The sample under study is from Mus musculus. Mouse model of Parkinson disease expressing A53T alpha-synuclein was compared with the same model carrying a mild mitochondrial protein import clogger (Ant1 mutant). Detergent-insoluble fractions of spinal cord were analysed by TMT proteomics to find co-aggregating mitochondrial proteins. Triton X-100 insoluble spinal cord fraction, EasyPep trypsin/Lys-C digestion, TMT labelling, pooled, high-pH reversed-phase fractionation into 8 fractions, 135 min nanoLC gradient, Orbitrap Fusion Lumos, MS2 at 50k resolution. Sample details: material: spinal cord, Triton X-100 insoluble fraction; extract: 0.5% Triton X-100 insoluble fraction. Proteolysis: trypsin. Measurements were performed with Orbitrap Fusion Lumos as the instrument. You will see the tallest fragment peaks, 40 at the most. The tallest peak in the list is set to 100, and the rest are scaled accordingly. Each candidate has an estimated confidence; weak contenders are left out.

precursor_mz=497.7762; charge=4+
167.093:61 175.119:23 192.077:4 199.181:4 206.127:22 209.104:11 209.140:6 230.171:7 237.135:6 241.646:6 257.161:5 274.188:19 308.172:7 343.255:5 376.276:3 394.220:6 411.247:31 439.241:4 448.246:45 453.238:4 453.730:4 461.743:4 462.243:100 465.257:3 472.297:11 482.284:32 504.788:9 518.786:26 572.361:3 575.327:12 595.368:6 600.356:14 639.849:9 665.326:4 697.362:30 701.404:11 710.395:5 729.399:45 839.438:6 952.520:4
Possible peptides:
- [TMT6plex]-LEQEH[Carbamidomethyl]LLEDIAHVR	0.90
Modifications: a TMT 6/10/11-plex tag on the N-terminus and carbamidomethylation on H5
Chemical formula: C84[13C]4H143N24[15N]O27
Calculated monoisotopic mass: 1987.0690 Da
Error: +3.4 ppm
Share of listed intensity explained: 78%
Cleavages seen: 13 of 13
Marked peaks:
462.243 b5 2+
729.399 b4
482.284 y4
411.247 y3
697.362 b9 2+
518.786 b6 2+
175.119 y1
206.127 y3 2+
274.188 y2
600.356 b3
575.327 b7 2+
209.104 internal-AH
701.404 a4
472.297 b2
639.849 b8 2+
308.172 internal-H[Carbamidomethyl]L
230.171 tag ion
595.368 y5
237.135 internal-HV
839.438 y7
209.140 internal-HV-CO
394.220 y3-NH3
241.646 y4 2+
343.255 b1
710.395 y6
257.161 y2-NH3
952.520 y8
453.238 b5-H2O 2+
453.730 b5-NH3 2+
572.361 a3
465.257 y4-NH3